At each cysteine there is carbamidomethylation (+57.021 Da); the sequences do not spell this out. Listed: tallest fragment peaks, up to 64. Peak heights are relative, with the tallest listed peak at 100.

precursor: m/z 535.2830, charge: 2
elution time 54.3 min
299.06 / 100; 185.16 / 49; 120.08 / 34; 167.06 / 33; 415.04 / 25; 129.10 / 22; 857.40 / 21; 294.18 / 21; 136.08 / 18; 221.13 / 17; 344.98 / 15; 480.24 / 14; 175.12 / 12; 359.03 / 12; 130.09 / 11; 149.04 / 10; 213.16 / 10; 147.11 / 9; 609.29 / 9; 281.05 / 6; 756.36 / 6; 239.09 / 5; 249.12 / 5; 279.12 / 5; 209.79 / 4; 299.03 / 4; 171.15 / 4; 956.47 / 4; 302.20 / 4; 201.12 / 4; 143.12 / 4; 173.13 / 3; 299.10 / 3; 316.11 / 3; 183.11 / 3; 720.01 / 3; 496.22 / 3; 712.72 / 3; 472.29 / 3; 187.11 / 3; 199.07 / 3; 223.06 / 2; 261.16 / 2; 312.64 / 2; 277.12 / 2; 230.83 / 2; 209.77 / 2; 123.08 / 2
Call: IVTFEGEFK (99%)
Mass error: +2.1 ppm | Explained intensity: 39% | Backbone bonds with an ion: 7 of 8 | Species: Phaeodactylum tricornutum | Measured neutral mass: 1068.551 Da | Stretches of unproven order: G6-E7
Peak labels: 120.08: imm F, 129.10: y1-H2O+, 130.09: y1-NH3+, 147.11: y1+, 185.16: a2+, 213.16: b2+, 294.18: y2+, 316.11: internal EGE, 480.24: y4+, 609.29: y5+, 756.36: y6+, 857.40: y7+, 956.47: y8+

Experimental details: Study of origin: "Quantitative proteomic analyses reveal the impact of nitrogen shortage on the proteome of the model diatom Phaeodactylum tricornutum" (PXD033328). The sample under study is from Phaeodactylum tricornutum. The sample: strain: Pt1 CCMP2561; material: cells; time: 7 days. For digestion, trypsin was used. MS2 spectra: HCD, acquired on Q Exactive HF.